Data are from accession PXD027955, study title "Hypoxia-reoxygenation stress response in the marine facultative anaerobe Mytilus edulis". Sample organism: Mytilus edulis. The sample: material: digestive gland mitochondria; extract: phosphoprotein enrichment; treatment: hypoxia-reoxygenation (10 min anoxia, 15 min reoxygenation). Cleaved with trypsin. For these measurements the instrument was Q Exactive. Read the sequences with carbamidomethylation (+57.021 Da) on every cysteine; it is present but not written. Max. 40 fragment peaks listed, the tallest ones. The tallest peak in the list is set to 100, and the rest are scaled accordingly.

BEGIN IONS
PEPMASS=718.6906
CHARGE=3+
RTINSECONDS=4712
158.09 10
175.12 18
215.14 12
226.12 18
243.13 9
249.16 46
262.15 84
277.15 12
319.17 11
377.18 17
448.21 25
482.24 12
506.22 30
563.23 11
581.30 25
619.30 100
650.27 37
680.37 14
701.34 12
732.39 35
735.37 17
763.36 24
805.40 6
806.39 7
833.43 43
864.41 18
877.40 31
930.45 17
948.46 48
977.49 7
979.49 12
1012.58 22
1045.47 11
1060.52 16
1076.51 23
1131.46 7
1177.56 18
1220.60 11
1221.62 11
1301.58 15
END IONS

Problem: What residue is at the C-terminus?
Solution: R, arginine.

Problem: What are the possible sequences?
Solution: LYTNKDELTQDTIIEDSR (prob. 0.99)

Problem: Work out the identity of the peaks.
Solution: 158.09 y1-NH3, 175.12 y1, 215.14 internal-LT, 243.13 internal-EL, 249.16 a2, 262.15 y2, 277.15 b2, 377.18 y3, 506.22 y4, 619.30 y5, 701.34 y12-H2O 2+, 732.39 y6, 833.43 y7, 864.41 b7, 930.45 y8-H2O, 948.46 y8, 977.49 b8, 1060.52 b9-H2O, 1076.51 y9, 1177.56 y10

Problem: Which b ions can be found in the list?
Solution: b2, b7 and b8.